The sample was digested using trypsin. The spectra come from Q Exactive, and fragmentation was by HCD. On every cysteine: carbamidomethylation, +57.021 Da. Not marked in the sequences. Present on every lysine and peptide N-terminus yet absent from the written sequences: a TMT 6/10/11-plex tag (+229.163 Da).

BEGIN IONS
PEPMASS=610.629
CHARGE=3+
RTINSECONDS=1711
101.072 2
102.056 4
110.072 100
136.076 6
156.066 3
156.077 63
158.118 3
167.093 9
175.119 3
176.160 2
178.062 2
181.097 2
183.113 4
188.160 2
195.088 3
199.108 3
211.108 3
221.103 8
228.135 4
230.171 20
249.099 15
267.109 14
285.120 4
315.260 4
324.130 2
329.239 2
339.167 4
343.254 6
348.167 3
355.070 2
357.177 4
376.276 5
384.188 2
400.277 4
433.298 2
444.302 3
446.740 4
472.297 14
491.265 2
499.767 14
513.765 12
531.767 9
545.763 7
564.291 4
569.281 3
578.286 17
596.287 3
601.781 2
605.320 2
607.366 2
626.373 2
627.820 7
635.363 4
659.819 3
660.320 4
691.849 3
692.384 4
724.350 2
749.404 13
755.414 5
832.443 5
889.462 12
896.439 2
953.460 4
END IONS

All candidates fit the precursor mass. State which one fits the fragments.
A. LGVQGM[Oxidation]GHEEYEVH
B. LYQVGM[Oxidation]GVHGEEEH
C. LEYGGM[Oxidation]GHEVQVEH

Chosen: C (LEYGGM[Oxidation]GHEVQVEH). Matching b and y ions: 4 for A, 3 for B and 12 for C.

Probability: 0.99
Explained peaks:
ion	m/z
immonium Q	101.072
immonium E	102.056
immonium H	110.072
immonium Y	136.076
y1	156.077
int GH-CO	167.093
int GH	195.088
int VQ	228.135
cleaved tag	230.171
y2-H2O	267.109
y2	285.120
a1	315.260
int GHE	324.130
int EVQ-H2O	339.167
b1	343.254
int EVQ	357.177
y3	384.188
a2	444.302
b2	472.297
b8^2	545.763
a3	607.366
b3	635.363
b10^2	659.819
b10^2+i	660.320
b4	692.384
b5	749.404
b6-CH4SO	832.443
b7-CH4SO	889.462
b6	896.439
b7	953.460